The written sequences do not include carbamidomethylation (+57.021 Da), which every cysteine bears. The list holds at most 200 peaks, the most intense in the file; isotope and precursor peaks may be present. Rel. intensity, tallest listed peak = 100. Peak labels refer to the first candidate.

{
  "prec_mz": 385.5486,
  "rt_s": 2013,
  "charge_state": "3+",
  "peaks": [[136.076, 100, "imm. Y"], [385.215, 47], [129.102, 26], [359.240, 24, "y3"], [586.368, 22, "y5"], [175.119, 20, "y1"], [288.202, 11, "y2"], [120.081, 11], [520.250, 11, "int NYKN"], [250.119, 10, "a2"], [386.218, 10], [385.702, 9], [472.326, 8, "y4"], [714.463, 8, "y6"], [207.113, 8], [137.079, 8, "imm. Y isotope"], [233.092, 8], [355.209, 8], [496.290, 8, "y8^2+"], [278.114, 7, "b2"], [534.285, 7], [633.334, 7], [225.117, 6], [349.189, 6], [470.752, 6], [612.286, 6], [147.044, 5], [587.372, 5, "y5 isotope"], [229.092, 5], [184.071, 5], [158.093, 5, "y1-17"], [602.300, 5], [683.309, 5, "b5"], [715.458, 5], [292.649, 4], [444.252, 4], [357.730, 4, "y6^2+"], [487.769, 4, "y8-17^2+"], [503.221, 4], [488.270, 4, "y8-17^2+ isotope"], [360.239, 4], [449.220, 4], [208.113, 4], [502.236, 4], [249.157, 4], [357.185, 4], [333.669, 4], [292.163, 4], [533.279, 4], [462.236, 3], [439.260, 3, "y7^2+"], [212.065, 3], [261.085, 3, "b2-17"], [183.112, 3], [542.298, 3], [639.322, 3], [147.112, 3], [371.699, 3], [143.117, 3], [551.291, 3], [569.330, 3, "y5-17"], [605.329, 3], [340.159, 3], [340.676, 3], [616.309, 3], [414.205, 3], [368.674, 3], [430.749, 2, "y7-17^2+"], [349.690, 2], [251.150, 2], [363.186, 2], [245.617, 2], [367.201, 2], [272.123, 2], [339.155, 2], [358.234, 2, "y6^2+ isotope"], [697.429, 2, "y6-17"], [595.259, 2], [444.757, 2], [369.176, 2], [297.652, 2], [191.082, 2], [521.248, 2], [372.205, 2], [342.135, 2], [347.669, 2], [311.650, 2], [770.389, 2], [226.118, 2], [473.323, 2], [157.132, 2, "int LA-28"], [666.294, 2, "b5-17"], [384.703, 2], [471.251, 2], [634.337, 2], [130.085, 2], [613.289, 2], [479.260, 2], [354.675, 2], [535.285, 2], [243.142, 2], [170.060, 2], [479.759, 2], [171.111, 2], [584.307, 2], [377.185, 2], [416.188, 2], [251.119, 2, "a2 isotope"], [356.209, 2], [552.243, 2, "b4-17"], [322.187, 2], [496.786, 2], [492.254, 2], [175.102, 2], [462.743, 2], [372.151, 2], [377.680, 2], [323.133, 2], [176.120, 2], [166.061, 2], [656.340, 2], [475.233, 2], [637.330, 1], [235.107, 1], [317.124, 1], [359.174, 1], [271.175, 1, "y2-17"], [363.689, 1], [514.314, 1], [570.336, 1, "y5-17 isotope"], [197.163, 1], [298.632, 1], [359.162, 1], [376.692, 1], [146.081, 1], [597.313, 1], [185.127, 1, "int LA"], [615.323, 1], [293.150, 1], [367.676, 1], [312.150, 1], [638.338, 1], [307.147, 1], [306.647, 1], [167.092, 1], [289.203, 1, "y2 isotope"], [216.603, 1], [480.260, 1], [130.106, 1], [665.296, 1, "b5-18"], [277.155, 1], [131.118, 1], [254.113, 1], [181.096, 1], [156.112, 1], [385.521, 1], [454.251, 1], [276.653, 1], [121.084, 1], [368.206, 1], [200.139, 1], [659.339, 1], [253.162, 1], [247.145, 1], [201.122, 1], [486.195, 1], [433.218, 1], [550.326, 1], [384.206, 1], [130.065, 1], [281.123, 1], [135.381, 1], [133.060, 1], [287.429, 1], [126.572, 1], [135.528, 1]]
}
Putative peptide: YNYKNLALR - 99%
Molecular formula: C53H83N15O14
Theoretical neutral mass: 1153.6244 Da
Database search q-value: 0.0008
From protein: Fucose binding lectin (B5AXH0)
Location: 19-27
Species: Dicentrarchus labrax
Termini: one end was not made by the enzyme
Order taken from the database: none

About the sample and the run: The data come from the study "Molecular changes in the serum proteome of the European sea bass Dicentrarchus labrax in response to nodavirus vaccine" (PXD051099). The origin of the sample is Dicentrarchus labrax. Proteins were proteolysed with trypsin. Measured on Orbitrap Exploris 480.